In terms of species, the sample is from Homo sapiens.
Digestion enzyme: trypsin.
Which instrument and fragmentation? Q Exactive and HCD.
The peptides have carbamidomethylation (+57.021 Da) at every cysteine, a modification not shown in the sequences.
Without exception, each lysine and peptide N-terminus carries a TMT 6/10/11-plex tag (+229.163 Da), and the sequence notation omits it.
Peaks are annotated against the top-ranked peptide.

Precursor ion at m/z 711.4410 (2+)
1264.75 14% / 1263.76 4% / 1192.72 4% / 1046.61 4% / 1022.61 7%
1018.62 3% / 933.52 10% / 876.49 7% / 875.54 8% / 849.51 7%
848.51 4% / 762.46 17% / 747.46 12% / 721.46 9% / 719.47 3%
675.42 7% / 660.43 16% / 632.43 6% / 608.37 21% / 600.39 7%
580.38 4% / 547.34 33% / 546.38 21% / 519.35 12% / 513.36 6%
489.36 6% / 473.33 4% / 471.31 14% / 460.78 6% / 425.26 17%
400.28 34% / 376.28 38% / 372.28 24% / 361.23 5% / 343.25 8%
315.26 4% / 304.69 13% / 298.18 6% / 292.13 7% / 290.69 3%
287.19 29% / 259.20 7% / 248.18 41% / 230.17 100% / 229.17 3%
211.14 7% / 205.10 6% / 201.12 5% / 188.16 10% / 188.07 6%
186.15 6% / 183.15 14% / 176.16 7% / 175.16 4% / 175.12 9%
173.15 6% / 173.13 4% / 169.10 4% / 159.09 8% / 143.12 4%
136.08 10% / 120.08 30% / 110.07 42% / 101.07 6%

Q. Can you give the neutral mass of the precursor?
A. Using (m/z − 1.00728) × 2, the mass is 1420.867 Da.

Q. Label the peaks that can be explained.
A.
y1	376.28
y2	489.36
y3	546.38
y4	675.42
y5	762.46
y6	875.54
y7	1022.61
b1	287.19
b2	400.28
b3	547.34
b4	660.43
b5	747.46
b7	933.52
b8	1046.61
a1	259.20
a2	372.28
a3	519.35
a4	632.43
a5	719.47
a8	1018.62
int LS-CO	173.13
int LS	201.12
immonium F	120.08
cleaved tag	230.17

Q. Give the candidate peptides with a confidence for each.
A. GLFLSEGLK, near certain, 99%

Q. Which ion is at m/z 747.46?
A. The peak at m/z 747.46 comes from b5, that is, the first 5 residues (GLFLS), charge 1+.

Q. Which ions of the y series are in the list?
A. y1, y2, y3, y4, y5, y6 and y7.

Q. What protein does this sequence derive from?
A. Alpha-1-antitrypsin (SERPINA1, P01009), residues 141 to 149.